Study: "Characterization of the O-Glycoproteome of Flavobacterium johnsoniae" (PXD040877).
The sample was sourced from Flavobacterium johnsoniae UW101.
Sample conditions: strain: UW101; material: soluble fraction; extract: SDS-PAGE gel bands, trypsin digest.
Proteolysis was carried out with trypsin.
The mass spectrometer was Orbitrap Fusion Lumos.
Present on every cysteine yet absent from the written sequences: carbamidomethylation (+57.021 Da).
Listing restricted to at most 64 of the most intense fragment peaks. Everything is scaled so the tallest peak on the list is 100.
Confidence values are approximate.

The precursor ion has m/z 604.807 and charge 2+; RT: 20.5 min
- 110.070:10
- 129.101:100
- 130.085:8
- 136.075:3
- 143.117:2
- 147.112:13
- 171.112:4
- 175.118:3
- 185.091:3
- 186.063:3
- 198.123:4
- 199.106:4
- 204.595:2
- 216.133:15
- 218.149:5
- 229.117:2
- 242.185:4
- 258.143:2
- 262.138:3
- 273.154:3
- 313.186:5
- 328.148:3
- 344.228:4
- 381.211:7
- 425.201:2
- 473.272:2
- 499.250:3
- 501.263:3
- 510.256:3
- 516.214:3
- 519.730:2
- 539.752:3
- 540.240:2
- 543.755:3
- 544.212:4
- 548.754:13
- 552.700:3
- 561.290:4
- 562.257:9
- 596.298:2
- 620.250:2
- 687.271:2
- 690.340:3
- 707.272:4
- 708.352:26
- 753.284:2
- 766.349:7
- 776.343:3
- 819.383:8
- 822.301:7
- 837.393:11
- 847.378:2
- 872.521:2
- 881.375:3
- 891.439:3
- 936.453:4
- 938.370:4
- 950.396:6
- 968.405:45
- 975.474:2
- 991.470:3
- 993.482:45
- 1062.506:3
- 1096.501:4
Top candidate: SKGVEPTEYAK
Probability correct: 0.99
Chemical formula: C53H85N13O19
Share of listed intensity explained: 60%
Backbone bonds with an ion: 9 of 10
Protein's organism: Flavobacterium johnsoniae
Precursor neutral mass: 1207.599 Da
Residues the ladder does not order: P6-T7
Peak assignments:
y1+: 147.112
y2+: 218.149
y3+: 381.211
y4+: 510.256
y6+: 708.352
y7+: 837.393
y8+: 936.453
y9+: 993.482
y10++: 561.290
b2+: 216.133
b3+: 273.154
b5+: 501.263
b9+: 991.470
b10+: 1062.506
y1-H2O+: 129.101
y1-NH3+: 130.085
y6-H2O+: 690.340
y7-H2O+: 819.383
y9-H2O+: 975.474
b2-H2O+: 198.123
b2-NH3+: 199.106
a5+: 473.272
prec-NH3++: 596.298
int(EPT): 328.148
Imm-Y: 136.075
Likely also present: IKSDGFHYDK (2+, m/z 605.29): b2+ 242.185, y2+ 262.138, y3+ 425.201, y4+ 562.257, y6+ 766.349, y7+ 881.375, y8+ 968.405, y9+ 1096.501